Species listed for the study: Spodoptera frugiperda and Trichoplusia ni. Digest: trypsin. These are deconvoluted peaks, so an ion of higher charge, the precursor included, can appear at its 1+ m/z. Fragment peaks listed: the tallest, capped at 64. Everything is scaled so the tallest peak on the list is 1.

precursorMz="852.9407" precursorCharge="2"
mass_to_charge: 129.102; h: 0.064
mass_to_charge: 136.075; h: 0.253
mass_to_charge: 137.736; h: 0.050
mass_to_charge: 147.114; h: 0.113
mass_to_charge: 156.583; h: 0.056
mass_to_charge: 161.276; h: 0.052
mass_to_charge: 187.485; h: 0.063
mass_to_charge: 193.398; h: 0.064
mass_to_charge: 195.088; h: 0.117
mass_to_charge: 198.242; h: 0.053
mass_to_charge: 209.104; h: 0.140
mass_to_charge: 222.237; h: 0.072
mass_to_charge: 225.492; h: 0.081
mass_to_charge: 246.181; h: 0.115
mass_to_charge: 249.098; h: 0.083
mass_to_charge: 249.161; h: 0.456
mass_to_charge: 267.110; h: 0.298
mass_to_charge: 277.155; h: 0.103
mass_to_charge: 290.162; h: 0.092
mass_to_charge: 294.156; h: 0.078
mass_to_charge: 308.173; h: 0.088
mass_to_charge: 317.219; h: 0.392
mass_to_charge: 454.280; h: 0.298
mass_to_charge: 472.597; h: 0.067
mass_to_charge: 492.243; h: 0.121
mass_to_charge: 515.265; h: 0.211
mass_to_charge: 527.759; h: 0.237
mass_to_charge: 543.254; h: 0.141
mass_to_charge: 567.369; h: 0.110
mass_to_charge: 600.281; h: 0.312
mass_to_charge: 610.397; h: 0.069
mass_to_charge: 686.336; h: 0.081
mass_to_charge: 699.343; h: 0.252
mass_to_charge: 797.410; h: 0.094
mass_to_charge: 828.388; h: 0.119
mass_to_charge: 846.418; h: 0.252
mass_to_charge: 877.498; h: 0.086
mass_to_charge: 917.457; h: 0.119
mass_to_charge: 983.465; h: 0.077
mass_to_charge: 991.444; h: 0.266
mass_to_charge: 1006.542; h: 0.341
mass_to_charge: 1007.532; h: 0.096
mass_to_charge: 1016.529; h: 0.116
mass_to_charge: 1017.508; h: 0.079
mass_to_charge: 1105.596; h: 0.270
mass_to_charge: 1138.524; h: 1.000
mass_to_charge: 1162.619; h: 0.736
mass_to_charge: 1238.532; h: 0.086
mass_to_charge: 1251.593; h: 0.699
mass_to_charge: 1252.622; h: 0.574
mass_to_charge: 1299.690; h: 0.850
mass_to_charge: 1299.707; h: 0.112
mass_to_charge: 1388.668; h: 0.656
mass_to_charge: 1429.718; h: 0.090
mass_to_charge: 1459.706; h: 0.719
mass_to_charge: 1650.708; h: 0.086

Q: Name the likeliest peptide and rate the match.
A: LYEHGVEYFLHAVK - 0.99

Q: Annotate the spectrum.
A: 147.114: y(1) +K, 246.181: y(2) +V, 317.219: y(3) +A, 454.280: y(4) +H, 567.369: y(5) +L, 877.498: y(7) +YF, 1006.542: y(8) +E, 1105.596: y(9) +V, 1162.619: y(10) +G, 1299.690: y(11) +H, 277.155: b(2) +LY, 543.254: b(4) +EH, 600.281: b(5) +G, 699.343: b(6) +V, 828.388: b(7) +E, 991.444: b(8) +Y, 1138.524: b(9) +F, 1251.593: b(10) +L, 1388.668: b(11) +H, 1459.706: b(12) +A, 129.102: y(1)-18, 249.161: a(2), 515.265: a(4), 195.088: int HG, 209.104: int HA, 249.098: int EH-18, 267.110: int EH, 294.156: int HGV, 308.173: int HAV, 136.075: imm. Y

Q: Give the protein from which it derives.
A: vesicle-fusing ATPase (Vps4, G3LZX7, Spodoptera frugiperda), residues 32 to 45; number of other genes with the same peptide: 1.

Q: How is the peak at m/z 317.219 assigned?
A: Assignment for m/z 317.219: y(3), i.e. the last 3 residues (AVK), charge 1+.

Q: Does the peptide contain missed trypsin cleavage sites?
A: None.